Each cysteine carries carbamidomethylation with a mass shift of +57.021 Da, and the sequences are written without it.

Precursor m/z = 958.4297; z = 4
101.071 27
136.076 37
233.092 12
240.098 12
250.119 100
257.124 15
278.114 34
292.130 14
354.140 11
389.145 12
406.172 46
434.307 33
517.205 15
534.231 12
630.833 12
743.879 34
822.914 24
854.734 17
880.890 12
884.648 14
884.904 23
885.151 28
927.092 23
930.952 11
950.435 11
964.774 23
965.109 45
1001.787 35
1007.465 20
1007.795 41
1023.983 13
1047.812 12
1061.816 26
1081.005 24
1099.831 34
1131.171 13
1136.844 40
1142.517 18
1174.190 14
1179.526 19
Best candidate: NYQQNYQNSESGEKNEGSESAPEGQAQ[+0.9840]QRRPYR (very low); else NYQQNYQNSESGEKNEGSESAPEGQAQQ[+0.9840]RRPYR (very low); else NYQQNYQNSESGEKNEGSESAPEGQ[+0.9840]AQQRRPYR (very low)
The peaks do not settle the modification site.
Protein: Y-box-binding protein 1 (YBX1, P67809)
Position in protein: 157-189
Observed mass: 3829.690 Da
Peak annotations, taking the likeliest candidate: immonium Q 101.071 | immonium Y 136.076 | a2 250.119 | int(QQ) 257.124 | b2 278.114 | int(YQ) 292.130 | b3-NH3 389.145 | b3 406.172 | b4-NH3 517.205 | b4 534.231 | y10(2+) 630.833 | y12(2+) 743.879 | y14(2+) 822.914 | y23(3+) 854.734 | y16(2+) 930.952 | y26(3+) 964.774 | y26(3+) 13C 965.109 | y27(3+) 1007.465 | y27(3+) 13C 1007.795 | y18(2+) 1023.983 | y28(3+) 1061.816 | y19(2+) 1081.005 | y29(3+) 1099.831 | y30(3+) 1142.517

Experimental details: The specimen is from Homo sapiens. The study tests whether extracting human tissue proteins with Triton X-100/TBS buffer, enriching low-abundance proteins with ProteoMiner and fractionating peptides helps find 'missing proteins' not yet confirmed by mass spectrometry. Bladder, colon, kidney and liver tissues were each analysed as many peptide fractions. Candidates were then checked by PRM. Sample conditions: material: kidney tissue; method: LC-MS/MS, Q Exactive HF. Digestion enzyme: trypsin. For these spectra the fragmentation method was HCD.